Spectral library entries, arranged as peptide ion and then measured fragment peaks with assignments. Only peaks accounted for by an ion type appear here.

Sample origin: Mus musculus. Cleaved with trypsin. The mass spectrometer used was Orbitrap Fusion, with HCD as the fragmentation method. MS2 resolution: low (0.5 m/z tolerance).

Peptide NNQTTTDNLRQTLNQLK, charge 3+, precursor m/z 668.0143
> 129.07 25 "y1-H2O"
> 147.01 16 "y1"
> 212.08 18 "b2-NH3"
> 229.08 16 "b2"
> 260.14 11 "y2"
> 340.13 10 "b3-NH3"
> 357.17 11 "b3"
> 500.88 9 "y8++"
> 580.21 10 "b10++"
> 614.29 37 "y10++"
> 662.33 15 "precursor-H2O+++"
> 722.47 38 "y12++"
> 764.07 10 "y13-H2O++"
> 772.95 70 "y13++"
> 823.52 100 "y14++"
Assignment confidence: almost certain, 99%

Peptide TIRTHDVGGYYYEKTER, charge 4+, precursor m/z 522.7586
> 136.07 7 "immonium Y"
> 156.92 100 "y1-H2O"
> 187.13 2 "a2"
> 362.74 5 "b6++"
> 533.25 2 "y4"
> 662.36 2 "y5"
> 825.41 2 "y6"
Assignment confidence: almost certain, 99%

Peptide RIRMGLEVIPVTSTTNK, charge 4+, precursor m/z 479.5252
> 147.08 5 "y1"
> 244.03 4 "y2-NH3"
> 261.25 4 "y2"
> 279.20 3 "b4++"
> 362.12 11 "y3"
> 363.06 2 "y3 isotope"
> 415.31 9 "y8-H2O++"
> 428.84 69 "b7++"
> 534.93 100 "b9++"
> 550.18 11 "y5"
> 632.67 10 "b11++"
> 651.27 23 "y6"
> 652.27 7 "y6 isotope"
> 750.41 3 "y7"
> 847.46 7 "y8"
> 848.37 2 "y8 isotope"
> 955.59 2 "b8"
Assignment confidence: almost certain, 99%